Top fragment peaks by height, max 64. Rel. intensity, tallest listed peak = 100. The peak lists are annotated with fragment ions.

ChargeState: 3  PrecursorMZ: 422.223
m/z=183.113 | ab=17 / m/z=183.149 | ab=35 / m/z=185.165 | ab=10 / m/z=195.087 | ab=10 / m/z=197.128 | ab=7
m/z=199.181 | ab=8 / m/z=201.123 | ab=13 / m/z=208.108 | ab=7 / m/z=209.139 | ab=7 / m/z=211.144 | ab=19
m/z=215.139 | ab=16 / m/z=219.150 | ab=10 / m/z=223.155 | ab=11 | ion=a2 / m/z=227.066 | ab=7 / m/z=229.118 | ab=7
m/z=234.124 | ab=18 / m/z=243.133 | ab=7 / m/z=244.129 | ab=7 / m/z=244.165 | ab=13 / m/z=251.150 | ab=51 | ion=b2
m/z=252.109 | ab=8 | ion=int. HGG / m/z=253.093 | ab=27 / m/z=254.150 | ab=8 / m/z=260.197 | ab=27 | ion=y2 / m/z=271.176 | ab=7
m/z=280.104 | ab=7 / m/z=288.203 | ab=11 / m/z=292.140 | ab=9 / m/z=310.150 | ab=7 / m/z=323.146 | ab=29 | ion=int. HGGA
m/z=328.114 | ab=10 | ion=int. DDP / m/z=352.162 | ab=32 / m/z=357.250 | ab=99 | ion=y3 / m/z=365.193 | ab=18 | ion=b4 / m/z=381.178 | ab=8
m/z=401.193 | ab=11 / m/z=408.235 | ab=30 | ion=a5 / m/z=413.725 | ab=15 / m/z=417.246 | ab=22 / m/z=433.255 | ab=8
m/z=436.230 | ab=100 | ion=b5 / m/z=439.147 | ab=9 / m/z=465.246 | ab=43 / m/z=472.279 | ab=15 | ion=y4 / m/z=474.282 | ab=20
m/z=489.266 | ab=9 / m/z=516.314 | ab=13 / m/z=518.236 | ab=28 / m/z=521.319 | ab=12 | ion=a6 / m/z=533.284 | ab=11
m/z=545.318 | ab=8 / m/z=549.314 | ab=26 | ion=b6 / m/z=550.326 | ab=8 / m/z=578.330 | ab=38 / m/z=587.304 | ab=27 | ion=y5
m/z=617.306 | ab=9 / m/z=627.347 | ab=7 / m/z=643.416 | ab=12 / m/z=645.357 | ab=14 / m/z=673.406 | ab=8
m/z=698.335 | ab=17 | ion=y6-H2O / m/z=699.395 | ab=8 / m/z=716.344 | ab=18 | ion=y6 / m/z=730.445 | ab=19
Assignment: LHGGALEDDPLK (99%)
Monoisotopic mass: 1263.6459 Da | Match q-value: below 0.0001 | Protein match: Uncharacterized protein (CT0528, Q8KF04) | Measured neutral mass: 1263.647 Da | Stretches of unproven order: L1-H2, L11-K12

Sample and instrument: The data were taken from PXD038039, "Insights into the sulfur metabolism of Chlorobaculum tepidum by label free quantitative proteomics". The sample derives from Chlorobaculum tepidum TLS. Conditions of this sample: material: whole cell lysate; time: 20 hours post incubation. Enzyme: trypsin. Ion dissociation was performed by HCD.